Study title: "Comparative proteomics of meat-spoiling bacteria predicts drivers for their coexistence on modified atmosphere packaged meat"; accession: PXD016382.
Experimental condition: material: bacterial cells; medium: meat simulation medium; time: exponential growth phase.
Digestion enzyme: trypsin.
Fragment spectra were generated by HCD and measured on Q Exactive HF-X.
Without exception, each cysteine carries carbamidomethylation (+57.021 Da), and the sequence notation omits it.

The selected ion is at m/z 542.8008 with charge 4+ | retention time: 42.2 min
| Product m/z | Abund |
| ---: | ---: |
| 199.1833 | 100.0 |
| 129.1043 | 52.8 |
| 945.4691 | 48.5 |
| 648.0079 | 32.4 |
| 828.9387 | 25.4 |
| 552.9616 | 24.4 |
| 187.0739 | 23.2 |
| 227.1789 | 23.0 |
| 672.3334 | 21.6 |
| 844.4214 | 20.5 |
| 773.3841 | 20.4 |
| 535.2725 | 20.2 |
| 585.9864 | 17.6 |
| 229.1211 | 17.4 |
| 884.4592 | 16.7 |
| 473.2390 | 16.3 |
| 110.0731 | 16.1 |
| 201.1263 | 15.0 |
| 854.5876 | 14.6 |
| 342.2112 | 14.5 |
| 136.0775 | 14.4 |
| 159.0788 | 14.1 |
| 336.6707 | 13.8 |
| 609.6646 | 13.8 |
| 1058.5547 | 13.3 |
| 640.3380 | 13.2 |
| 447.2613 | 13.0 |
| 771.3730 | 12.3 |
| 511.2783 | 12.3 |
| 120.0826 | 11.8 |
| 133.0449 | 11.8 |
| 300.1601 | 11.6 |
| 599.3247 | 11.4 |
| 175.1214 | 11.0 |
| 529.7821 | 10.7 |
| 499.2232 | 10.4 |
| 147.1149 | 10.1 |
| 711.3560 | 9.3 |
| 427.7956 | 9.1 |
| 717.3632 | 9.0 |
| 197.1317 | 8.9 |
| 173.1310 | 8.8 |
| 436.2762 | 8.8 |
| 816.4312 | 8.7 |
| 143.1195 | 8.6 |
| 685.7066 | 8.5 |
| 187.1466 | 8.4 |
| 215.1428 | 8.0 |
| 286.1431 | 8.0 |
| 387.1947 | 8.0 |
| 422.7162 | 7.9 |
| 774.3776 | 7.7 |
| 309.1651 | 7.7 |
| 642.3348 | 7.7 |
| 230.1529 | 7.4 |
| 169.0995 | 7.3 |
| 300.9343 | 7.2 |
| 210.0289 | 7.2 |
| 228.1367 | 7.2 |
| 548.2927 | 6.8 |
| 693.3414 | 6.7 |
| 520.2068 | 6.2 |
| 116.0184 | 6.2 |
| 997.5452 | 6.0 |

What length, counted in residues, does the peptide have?
The peptide has 20 residues.

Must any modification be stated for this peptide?
No, none to report.

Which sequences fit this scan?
{"IIDAVGGKENIITATHCVTR": "very high"}

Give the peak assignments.
175.1214: y1, 535.2725: y4, 672.3334: y5, 336.6707: y5 2+, 773.3841: y6, 387.1947: y6 2+, 844.4214: y7, 422.7162: y7 2+, 945.4691: y8, 473.2390: y8 2+, 1058.5547: y9, 529.7821: y9 2+, 828.9387: y15 2+, 552.9616: y15 3+, 585.9864: y16 3+, 609.6646: y17 3+, 648.0079: y18 3+, 685.7066: y19 3+, 227.1789: b2, 342.2112: b3, 997.5452: b10, 199.1833: a2, 159.0788: int(DA-CO), 173.1310: int(VT-CO), 187.0739: int(DA), 187.1466: int(IT-CO), 197.1317: int(IT-H2O), 201.1263: int(VT), 215.1428: int(IT), 228.1367: int(NI), 229.1211: int(ID), 286.1431: int(DAV), 300.1601: int(IDA), 110.0731: imm(H), 133.0449: imm(C(cam))

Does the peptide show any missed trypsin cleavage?
Count: 1. Location: after K8.

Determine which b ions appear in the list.
b2, b3 and b10.

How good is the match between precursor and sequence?
Calculated m/z: 542.7928; error: +14.8 ppm.

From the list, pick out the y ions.
y1, y4, y5, y6, y7, y8, y9, y15, y16, y17, y18 and y19.